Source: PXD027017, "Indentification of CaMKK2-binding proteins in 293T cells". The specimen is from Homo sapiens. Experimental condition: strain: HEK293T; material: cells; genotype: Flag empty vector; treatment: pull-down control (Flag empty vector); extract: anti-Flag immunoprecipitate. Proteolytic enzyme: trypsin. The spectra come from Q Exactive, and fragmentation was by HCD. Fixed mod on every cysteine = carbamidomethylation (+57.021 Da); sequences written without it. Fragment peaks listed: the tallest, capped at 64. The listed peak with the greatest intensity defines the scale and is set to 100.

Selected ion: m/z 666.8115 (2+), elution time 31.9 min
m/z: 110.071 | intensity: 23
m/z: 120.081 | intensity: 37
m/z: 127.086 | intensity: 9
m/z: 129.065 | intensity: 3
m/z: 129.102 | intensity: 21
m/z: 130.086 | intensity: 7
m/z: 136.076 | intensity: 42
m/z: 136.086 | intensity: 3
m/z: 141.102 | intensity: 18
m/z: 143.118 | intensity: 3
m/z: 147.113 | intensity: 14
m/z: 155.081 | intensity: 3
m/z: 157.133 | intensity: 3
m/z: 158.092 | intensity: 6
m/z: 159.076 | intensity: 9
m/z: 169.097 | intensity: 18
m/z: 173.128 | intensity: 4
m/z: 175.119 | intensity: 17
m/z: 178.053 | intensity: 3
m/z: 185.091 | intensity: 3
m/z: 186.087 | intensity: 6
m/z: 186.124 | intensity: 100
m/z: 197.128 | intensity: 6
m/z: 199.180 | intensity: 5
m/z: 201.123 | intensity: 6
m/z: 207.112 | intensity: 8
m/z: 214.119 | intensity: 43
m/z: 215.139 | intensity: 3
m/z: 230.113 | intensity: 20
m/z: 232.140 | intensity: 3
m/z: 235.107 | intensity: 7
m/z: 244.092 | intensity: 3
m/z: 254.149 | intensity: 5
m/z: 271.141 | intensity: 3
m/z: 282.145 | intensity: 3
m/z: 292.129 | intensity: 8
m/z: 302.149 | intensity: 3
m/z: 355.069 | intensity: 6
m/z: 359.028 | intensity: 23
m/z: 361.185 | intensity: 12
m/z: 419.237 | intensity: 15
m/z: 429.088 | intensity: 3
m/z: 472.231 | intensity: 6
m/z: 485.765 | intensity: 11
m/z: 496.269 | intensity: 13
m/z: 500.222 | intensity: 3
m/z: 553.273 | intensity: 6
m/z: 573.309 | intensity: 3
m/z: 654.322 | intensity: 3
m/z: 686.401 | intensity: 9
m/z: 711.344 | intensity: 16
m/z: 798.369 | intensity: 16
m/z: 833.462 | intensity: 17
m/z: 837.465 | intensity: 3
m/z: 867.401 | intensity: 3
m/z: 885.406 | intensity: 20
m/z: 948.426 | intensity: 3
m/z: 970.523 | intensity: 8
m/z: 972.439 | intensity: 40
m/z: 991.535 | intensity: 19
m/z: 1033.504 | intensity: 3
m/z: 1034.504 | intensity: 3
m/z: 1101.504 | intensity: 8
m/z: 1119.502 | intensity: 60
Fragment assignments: y1 +R (175.119) | y2 +G (232.140) | y5 +SFS (553.273) | y6 +T (654.322) | y7 +G (711.344) | y8 +S (798.369) | y9 +S (885.406) | y10 +S (972.439) | y11 +F (1119.502) | b2 +NV (214.119) | b3 +F (361.185) | b11 (1101.504) | y1-NH3 (158.092) | y3-NH3 (302.149) | a2 (186.124) | int GT (159.076) | int FS-CO (207.112) | int FS (235.107) | imm. F (120.081)
Candidates, best first: {"NVFSSSGTSFSGR": "99%"}
PTMs: none
Elemental formula: C56H85N17O21
Matched intensity: 51%
Bond coverage: 9 of 12
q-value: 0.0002
Protein: Nuclear pore complex protein Nup153 (NUP153, P49790)
Location: 1453-1465
Observed mass: 1331.608 Da
Another precursor seems to contribute: AGYAHFLNVQGR [z=2] - b2 (129.065) | b3 (292.129) | b5 (500.222) | y5 (573.309) | y7 (833.462) | y8 (970.523)